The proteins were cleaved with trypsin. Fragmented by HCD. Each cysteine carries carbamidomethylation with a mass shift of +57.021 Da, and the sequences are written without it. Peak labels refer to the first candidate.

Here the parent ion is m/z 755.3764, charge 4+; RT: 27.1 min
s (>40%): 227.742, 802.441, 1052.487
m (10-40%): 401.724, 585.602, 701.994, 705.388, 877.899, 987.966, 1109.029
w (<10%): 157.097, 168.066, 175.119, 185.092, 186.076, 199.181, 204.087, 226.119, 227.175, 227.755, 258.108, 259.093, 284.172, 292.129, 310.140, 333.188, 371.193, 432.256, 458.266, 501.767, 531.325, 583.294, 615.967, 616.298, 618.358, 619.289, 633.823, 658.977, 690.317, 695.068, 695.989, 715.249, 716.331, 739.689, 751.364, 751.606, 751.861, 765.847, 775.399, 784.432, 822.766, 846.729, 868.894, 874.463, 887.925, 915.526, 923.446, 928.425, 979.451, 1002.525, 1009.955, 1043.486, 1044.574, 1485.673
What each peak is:
- 175.119: y(1) +R
- 333.188: y(3) +AS
- 432.256: y(4) +V
- 531.325: y(5) +V
- 618.358: y(6) +S
- 705.388: y(7) +S
- 802.441: y(8) +P
- 401.724: y(8)(2+)
- 915.526: y(9) +I
- 458.266: y(9)(2+)
- 1044.574: y(10) +E
- 887.925: b(17)(2+)
- 923.446: b(18)(2+) +A
- 615.967: b(18)(3+)
- 987.966: b(19)(2+) +E
- 658.977: b(19)(3+)
- 1052.487: b(20)(2+) +E
- 701.994: b(20)(3+)
- 1109.029: b(21)(2+) +I
- 739.689: b(21)(3+)
- 784.432: y(8)-H2O
- 258.108: b(3)-H2O
- 979.451: b(19)-NH3(2+)
- 157.097: internal PS-CO
- 185.092: internal PS
- 259.093: internal EE
- 371.193: internal PSSV
- 616.298: b(18)(3+) M+1
Leading candidate: SSTSQKPESKPETVSSNAEEIPSSVVASR, fairly confident
Elemental formula: C124H208N36O51 | Mass error: -0.8 ppm | Matched intensity: 56% | Cleavages seen: 11 of 28 | Neutral mass: 3017.476 Da | Residues whose order the peaks leave open: S1-N17, A27-S28